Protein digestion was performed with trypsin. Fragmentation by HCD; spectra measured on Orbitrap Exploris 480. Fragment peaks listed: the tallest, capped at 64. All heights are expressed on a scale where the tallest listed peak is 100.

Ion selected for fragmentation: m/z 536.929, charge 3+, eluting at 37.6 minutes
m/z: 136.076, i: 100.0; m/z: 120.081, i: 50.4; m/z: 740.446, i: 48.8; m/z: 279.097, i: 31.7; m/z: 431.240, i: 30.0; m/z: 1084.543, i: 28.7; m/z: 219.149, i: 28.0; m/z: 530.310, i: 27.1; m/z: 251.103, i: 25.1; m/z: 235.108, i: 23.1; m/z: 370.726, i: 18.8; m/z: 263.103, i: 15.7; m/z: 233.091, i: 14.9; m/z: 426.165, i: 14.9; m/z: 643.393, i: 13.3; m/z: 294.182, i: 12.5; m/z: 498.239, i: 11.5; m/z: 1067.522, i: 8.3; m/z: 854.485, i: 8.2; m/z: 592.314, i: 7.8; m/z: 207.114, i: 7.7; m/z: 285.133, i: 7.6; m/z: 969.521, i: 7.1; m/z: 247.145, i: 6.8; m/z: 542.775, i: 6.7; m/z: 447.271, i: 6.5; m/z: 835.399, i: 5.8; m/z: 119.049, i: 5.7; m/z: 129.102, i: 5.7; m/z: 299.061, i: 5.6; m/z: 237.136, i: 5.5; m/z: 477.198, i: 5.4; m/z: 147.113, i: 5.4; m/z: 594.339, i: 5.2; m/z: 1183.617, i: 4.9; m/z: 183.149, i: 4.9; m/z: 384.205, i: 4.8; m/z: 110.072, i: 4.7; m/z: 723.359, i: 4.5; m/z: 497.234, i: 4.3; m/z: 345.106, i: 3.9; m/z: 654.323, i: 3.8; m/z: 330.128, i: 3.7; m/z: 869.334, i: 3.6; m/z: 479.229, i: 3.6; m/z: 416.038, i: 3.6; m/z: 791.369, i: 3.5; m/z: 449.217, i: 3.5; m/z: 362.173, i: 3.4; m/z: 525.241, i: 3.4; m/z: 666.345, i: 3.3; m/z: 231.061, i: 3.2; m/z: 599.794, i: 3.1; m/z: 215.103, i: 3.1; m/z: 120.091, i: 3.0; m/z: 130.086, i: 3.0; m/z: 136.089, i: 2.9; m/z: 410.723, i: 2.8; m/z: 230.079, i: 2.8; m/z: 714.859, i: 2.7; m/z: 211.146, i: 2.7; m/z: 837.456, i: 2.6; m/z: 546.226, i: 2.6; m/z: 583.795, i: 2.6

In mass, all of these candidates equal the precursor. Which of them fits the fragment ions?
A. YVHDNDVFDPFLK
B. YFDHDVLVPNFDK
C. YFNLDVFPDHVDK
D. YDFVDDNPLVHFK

D, namely YDFVDDNPLVHFK. Matched b and y fragment ions: 2 for A, 5 for B, 2 for C and 18 for D.

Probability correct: 99%
Fragment matches: {"147.113": "y1+ +K", "294.182": "y2+ +F", "431.240": "y3+ +H", "530.310": "y4+ +V", "643.393": "y5+ +L", "740.446": "y6+ +P", "370.726": "y6++", "854.485": "y7+ +N", "969.521": "y8+ +D", "1084.543": "y9+ +D", "542.775": "y9++", "1183.617": "y10+ +V", "592.314": "y10++", "723.359": "y12++ +DF", "279.097": "b2+ +YD", "426.165": "b3+ +F", "525.241": "b4+ +V", "869.334": "b7+ +DDN", "129.102": "y1-H2O+", "130.086": "y1-NH3+", "837.456": "y7-NH3+", "1067.522": "y9-NH3+", "583.795": "y10-NH3++", "251.103": "a2+", "183.149": "internal PL-CO", "211.146": "internal PL", "215.103": "internal VD", "219.149": "internal FV-CO", "230.079": "internal DN", "231.061": "internal DD", "235.108": "internal DF-CO", "237.136": "internal VH", "247.145": "internal FV", "263.103": "internal DF", "285.133": "internal HF", "330.128": "internal VDD", "345.106": "internal DDN", "362.173": "internal DFV", "384.205": "internal VHF", "447.271": "internal PLVH", "477.198": "internal DFVD", "594.339": "internal PLVHF", "110.072": "immonium H", "120.081": "immonium F", "136.076": "immonium Y"}